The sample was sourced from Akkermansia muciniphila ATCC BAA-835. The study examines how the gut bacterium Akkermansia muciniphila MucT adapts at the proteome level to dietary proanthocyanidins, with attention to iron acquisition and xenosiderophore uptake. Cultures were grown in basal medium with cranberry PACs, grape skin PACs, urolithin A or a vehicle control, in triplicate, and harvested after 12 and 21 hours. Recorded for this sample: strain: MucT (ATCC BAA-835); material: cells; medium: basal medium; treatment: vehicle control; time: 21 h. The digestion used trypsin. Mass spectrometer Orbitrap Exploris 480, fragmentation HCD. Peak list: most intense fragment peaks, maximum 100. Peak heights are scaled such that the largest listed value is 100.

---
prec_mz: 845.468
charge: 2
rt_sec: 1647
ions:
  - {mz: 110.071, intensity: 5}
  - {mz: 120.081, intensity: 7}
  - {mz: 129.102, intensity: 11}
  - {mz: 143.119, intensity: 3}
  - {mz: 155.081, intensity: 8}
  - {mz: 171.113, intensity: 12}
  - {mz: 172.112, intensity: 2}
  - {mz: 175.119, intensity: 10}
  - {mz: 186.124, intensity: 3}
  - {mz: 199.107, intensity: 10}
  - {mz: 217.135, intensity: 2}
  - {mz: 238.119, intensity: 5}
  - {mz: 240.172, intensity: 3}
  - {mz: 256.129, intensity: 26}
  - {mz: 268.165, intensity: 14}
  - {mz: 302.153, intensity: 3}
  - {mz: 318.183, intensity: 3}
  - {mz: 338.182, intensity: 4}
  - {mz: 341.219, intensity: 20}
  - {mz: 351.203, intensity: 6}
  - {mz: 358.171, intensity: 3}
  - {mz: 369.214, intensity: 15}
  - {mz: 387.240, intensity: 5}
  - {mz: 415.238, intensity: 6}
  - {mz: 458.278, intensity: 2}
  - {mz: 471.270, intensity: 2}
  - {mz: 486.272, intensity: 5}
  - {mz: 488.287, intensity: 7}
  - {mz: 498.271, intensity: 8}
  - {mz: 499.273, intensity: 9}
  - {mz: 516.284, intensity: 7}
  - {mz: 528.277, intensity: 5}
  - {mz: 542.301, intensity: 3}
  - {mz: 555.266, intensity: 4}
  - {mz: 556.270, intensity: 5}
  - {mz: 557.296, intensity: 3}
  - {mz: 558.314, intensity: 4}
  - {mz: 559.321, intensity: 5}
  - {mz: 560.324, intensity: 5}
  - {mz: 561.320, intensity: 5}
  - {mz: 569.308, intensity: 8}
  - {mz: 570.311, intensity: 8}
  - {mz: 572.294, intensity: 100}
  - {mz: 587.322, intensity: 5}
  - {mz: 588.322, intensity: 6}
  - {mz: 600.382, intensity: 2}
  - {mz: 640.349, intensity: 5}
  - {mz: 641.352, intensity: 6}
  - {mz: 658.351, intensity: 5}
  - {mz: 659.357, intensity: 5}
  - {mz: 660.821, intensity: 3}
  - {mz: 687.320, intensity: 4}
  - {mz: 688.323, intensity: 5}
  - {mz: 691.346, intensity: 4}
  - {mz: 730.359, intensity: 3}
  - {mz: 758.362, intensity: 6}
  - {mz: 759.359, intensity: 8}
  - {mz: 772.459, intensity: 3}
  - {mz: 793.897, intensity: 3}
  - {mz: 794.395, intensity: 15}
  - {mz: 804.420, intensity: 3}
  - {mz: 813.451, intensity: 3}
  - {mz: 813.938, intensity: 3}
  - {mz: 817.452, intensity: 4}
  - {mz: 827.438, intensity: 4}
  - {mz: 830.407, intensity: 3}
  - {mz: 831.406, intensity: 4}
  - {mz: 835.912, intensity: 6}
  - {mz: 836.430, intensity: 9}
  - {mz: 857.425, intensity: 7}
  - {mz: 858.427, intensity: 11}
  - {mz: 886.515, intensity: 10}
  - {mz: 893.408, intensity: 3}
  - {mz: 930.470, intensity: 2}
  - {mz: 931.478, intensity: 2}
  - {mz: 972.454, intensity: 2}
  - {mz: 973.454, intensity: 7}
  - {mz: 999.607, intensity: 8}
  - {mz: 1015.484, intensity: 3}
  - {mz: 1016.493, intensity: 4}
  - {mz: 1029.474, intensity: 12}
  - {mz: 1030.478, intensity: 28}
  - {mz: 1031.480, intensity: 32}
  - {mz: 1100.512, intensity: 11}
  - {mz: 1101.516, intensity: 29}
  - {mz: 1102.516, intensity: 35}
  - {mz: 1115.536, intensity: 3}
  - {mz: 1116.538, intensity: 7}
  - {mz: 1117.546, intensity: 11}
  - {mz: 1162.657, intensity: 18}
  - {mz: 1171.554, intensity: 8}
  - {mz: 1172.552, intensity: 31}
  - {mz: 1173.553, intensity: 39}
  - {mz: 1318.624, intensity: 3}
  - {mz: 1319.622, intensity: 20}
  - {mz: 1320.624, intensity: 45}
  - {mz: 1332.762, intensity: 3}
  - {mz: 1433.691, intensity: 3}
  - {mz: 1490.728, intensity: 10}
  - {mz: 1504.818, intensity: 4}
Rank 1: GKGDGIYINTAGVGIVR
Certainty: 90%
Mods: none
Molecular formula: C74H124N22O23
Calculated monoisotopic mass: 1688.9210 Da
Share of listed intensity explained: 8%
Cleavages seen: 8 of 16
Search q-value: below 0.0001
From protein: Hydrogenase expression/formation protein HypE (Amuc_1402, B2UKV3)
Precursor neutral mass: 1688.921 Da
Order not fixed by the main ion series: G1-K2, G3-D4, G5-I6, T10-A11, G12-V16
Peak labels: 175.119 -> y1; 186.124 -> b2; 358.171 -> b4; 528.277 -> b6; 600.382 -> y6; 691.346 -> b7; 772.459 -> y8; 804.420 -> b8; 886.515 -> y9; 999.607 -> y10; 1162.657 -> y11; 1332.762 -> y13; 1504.818 -> y15
Apparently also in the isolation window: TPGLFAAGDVADPHYR, 2+, precursor 843.92. Ions: 199.107 -> b2; 256.129 -> b3; 338.182 -> y2; 369.214 -> b4; 516.284 -> b5; 572.294 -> y4; 587.322 -> b6; 658.351 -> b7; 687.320 -> y5; 758.362 -> y6; 830.407 -> b9; 857.425 -> y7; 972.454 -> y8; 1029.474 -> y9; 1100.512 -> y10; 1115.536 -> b12; 1171.554 -> y11; 1318.624 -> y12